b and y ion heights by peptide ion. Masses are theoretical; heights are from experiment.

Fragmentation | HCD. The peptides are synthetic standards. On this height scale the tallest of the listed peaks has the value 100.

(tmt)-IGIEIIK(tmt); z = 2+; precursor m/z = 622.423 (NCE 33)
343.25:100 b1|376.28:83 y1|400.28:37 b2|489.36:38 y2|513.36:34 b3|602.44:26 y3|
642.40:33 b4|731.49:21 y4|755.49:15 b5|844.57:5 y5|868.57:11 b6|901.59:34 y6

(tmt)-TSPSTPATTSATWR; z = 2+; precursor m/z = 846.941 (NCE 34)
175.12:44 y1|331.22:83 b1|361.20:9 y2|418.25:100 b2|462.25:4 y3|495.75:2 y9(2+)|
533.28:6 y4|602.33:20 b4|620.32:9 y5|638.32:2 y12(2+)|703.38:54 b5|721.36:7 y6|
822.41:8 y7|871.47:13 b7|893.45:4 y8|972.52:12 b8|990.50:53 y9|1073.57:6 b9|
1091.55:8 y10|1160.60:5 b10|1178.58:8 y11|1231.64:11 b11|1275.63:46 y12|1332.68:8 b12|
1362.66:25 y13|1518.76:4 b13

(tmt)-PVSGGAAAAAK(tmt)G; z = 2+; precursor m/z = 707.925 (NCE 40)
327.22:15 b1|426.29:99 b2|433.30:91 y2|504.33:100 y3|513.32:53 b3|570.34:34 b4|
575.37:100 y4|627.37:34 b5|646.41:57 y5|670.41:54 b11(2+)|698.40:84 b6|717.45:59 y6|
769.44:94 b7|840.48:82 b8|845.50:29 y8|902.53:46 y9|911.51:68 b9|982.55:37 b10|
989.56:67 y10